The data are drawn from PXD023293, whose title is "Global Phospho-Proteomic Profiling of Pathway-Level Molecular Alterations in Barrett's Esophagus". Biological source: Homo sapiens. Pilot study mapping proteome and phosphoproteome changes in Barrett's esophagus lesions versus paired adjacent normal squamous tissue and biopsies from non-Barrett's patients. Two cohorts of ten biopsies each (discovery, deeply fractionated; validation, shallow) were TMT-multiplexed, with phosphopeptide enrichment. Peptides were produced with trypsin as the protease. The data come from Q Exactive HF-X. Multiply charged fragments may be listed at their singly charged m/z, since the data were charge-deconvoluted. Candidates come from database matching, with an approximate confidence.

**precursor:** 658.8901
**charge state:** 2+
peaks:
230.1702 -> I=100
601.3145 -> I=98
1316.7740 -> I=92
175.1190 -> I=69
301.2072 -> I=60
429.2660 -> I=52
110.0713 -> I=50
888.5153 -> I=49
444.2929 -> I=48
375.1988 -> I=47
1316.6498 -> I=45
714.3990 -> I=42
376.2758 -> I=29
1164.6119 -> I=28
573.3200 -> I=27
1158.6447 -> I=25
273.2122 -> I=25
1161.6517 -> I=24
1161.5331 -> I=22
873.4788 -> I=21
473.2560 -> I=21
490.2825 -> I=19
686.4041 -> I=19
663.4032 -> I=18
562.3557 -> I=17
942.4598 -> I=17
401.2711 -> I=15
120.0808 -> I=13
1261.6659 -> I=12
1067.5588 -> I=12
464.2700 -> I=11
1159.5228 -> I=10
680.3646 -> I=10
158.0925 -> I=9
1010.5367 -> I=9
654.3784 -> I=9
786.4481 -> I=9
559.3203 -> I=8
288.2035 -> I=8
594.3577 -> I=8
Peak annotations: 376.28: y1 | 562.36: y2 | 663.40: y3 | 888.52: y5 | 301.21: b1 | 429.27: b2 | 654.38: b4 | 273.21: a1 | 401.27: a2 | 1316.77: prec | 230.17: intact tag
Match: [TMT6plex]-AQPQTWK[TMT6plex] (prob. 98%)
Precursor error: +0.2 ppm
Explained intensity: 39%
Cleavages seen: 5 of 6
Species: Homo sapiens
Observed mass: 1315.766 Da